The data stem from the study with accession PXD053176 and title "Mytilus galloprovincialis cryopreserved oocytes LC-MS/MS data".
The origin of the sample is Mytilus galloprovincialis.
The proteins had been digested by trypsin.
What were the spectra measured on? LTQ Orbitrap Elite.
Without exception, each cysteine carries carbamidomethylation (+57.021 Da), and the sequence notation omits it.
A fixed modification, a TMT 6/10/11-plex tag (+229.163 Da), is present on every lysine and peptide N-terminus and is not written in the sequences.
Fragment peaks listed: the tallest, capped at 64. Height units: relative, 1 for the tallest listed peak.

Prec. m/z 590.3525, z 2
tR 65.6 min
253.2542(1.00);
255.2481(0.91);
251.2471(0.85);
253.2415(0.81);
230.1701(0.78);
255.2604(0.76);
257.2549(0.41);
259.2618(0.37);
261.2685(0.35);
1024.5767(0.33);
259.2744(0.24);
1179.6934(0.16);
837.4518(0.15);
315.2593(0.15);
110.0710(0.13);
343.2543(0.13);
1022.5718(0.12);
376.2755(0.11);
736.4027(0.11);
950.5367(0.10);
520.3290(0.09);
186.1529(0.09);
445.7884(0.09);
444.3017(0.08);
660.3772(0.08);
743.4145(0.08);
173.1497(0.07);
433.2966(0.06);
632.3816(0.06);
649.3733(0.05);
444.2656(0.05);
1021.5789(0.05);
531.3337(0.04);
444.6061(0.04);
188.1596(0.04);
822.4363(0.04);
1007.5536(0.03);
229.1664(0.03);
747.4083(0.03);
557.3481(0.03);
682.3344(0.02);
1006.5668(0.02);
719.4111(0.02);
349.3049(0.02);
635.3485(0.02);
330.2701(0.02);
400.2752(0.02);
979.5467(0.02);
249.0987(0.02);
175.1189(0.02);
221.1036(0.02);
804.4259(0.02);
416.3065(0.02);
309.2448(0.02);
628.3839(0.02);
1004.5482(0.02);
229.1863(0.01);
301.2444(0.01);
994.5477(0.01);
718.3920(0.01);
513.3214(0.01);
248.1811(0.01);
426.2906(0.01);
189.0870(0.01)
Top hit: LTSESGK
Probability: 90%
Modifications: only the fixed ones; Elemental formula: C45[13C]8H92N10[15N]2O17; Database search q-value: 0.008; Organism: Mytilus galloprovincialis
Peaks accounted for:
230.1701,cleaved tag
315.2593,a1
343.2543,b1
376.2755,y1
416.3065,a2
426.2906,b2-H2O
433.2966,y2
444.3017,b2
513.3214,b3-H2O
520.3290,y3
531.3337,b3
632.3816,a4
649.3733,y4
660.3772,b4
718.3920,y5-H2O
719.4111,a5
736.4027,y5
747.4083,b5
804.4259,b6
837.4518,y6
1179.6934,prec